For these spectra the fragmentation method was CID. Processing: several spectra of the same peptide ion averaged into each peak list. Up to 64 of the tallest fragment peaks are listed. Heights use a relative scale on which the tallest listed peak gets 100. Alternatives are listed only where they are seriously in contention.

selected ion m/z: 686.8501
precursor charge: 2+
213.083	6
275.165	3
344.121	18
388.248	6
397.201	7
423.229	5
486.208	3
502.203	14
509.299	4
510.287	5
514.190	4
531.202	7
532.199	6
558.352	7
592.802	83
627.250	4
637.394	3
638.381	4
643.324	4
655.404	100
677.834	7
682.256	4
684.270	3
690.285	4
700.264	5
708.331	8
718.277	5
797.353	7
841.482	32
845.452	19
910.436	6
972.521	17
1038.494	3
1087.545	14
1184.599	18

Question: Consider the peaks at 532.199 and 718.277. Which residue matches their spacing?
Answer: gap=186.078; residue=tryptophan (W); residue mass=186.079

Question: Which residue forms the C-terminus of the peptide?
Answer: K = lysine.

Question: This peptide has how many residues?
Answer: Number of residues: 12.

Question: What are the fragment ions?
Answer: y2 +QK 275.165, y3 +I 388.248, y5 +GL 558.352, y6 +P 655.404, y7 +W 841.482, y8 +M 972.521, y9 +D 1087.545, y10 +P 1184.599, y10²⁺ 592.802, y11²⁺ +T 643.324, b5 532.199, b6 +W 718.277, y6-NH3 638.381, b5-H2O 514.190, b6-H2O 700.264, a6 690.285, precursor-H2O²⁺ 677.834, PD internal 213.083, PDM internal 344.121, PGLIQ internal 509.299, PDMWP internal 627.250, PDMWPG internal 684.270

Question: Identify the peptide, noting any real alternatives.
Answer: STPDMWPGLIQK, 0.99

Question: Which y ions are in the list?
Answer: y2, y3, y5, y6, y7, y8, y9, y10 and y11.

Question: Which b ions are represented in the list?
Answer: b5 and b6.